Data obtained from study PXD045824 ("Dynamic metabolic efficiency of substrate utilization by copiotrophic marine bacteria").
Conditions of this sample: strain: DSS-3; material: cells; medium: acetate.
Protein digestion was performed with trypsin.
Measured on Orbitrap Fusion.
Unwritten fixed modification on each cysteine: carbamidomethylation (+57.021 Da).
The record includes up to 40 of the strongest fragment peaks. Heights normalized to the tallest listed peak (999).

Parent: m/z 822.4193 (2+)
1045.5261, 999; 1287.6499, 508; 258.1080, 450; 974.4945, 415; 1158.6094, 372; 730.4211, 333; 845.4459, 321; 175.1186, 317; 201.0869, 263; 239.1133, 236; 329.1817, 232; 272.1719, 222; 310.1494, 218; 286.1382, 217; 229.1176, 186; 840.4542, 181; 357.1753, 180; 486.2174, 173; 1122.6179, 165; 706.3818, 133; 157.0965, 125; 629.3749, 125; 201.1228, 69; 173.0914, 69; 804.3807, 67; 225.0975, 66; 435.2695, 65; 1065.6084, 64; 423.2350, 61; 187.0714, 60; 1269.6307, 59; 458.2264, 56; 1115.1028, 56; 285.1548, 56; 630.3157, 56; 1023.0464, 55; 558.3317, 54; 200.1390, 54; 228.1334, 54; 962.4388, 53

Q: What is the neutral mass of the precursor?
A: Neutral mass: 1642.824 Da; formula: (m/z − 1.00728) × 2.

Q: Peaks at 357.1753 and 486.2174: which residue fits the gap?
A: They sit 129.0421 apart, and that matches glutamate (E) (residue mass 129.0426).

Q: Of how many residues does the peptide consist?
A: 16 residues long.

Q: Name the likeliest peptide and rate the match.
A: AEGVEIAEDTAAAQIR (confidence 90%)

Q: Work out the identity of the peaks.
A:
175.12 y1
558.33 y5
629.37 y6
730.42 y7
845.45 y8
974.49 y9
1045.53 y10
1158.61 y11
1287.65 y12
201.09 b2
258.11 b3
357.18 b4
486.22 b5
1269.63 y12-18
173.09 a2
329.18 a4
458.23 a5
157.10 internal GV
187.07 internal EG
201.12 internal VE-28
229.12 internal VE
286.14 internal EGV
Further peaks fit a co-eluting peptide: THALHEASDVLGLGPKPTQELPR/3 at m/z 822.77, with b2 239.11, y2 272.17, b3 310.15, b4 423.24, y7 840.45, y9 1065.61, y10 1122.62